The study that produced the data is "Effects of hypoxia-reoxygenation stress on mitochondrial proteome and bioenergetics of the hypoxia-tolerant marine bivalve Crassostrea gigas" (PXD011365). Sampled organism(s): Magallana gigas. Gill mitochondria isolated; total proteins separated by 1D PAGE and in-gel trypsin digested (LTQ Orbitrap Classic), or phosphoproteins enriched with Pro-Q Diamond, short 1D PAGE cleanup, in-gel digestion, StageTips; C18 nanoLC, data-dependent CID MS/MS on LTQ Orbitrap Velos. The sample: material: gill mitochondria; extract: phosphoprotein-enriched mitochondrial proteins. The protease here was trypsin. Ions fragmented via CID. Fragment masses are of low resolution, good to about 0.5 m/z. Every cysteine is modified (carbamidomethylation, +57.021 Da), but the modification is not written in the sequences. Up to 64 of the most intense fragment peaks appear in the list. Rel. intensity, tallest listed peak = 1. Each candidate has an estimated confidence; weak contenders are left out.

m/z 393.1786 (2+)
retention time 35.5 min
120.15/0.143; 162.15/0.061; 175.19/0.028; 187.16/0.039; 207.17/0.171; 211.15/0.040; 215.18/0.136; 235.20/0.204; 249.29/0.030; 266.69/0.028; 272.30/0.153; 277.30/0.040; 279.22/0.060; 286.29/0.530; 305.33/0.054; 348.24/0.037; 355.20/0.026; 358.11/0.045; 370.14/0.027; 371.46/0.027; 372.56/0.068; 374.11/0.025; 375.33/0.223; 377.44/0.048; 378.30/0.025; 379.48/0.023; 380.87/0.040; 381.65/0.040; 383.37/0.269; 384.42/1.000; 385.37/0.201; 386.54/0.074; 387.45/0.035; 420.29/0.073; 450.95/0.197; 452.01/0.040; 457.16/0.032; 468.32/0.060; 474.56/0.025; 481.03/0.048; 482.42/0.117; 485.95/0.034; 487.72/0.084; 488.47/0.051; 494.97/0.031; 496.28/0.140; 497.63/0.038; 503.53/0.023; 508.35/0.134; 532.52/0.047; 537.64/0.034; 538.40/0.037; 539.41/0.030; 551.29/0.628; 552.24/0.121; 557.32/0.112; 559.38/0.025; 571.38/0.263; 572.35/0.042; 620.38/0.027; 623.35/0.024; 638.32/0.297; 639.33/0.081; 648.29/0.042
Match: FSMDGTK
Probability: 99%
Close rivals: n/a
Explained intensity: 40%; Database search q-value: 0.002; From protein: Sema domain-containing protein (A0A8W8LTF4); Protein positions: 49-55
Peaks accounted for:
207.17: a2
235.20: b2
305.33: y3
348.24: b3-H2O
384.42: prec-H2O^2
420.29: y4
538.40: b5
551.29: y5
552.24: y5 13C
620.38: y6-H2O
638.32: y6
639.33: b6